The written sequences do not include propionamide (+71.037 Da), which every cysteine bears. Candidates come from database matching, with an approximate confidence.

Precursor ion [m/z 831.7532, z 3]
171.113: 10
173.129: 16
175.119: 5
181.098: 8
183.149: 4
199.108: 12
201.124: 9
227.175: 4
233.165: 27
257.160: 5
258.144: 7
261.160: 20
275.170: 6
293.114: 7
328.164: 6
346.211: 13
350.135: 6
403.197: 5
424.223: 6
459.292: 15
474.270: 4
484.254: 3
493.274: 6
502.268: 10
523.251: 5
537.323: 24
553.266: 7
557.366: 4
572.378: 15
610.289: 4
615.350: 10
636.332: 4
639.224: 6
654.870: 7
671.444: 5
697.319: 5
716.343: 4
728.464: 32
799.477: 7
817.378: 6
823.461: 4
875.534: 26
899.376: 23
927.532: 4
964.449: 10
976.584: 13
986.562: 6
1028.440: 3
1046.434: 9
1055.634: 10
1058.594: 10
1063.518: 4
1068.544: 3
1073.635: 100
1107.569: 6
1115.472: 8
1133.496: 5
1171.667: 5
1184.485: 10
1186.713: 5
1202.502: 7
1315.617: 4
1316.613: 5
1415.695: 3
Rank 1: FIYEGSSDFSCLPTFGVILAQK - 99%
Elemental formula: C116H173N25O34S
Calculated monoisotopic mass: 2492.2297 Da
Precursor mass error: +3.2 ppm
Cleavages seen: 17 of 21
Order not fixed by the main ion series: F1-I2, S7-D8, S10-C11, Q21-K22
Identified fragments: internal PT-CO at 171.113, internal PT-H2O at 181.098, internal PT at 199.108, internal IL at 227.175, a2 at 233.165, y2-H2O at 257.160, y2-NH3 at 258.144, b2 at 261.160, y2 at 275.170, internal YE at 293.114, y3 at 346.211, internal YEG at 350.135, internal PTFG at 403.197, b3 at 424.223, y4 at 459.292, internal PTFGV at 502.268, y10^2 at 537.323, b4 at 553.266, y5 at 572.378, b5 at 610.289, internal PTFGVI at 615.350, y6 at 671.444, b6 at 697.319, y7 at 728.464, y8 at 875.534, b8 at 899.376, y9 at 976.584, b9-H2O at 1028.440, b9 at 1046.434, y10-H2O at 1055.634, y10 at 1073.635, b10-H2O at 1115.472, y11 at 1186.713

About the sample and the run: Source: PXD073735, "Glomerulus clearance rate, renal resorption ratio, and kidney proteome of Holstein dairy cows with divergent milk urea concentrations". Source organism: Bos taurus. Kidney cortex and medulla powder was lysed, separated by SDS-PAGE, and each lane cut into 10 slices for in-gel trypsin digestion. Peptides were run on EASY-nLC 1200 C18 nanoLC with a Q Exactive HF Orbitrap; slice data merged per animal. Sample details: strain: German Holstein; material: kidney cortex and medulla; medium: total mixed ration, 15% crude protein. The protease here was trypsin. Spectra were acquired on Q Exactive HF.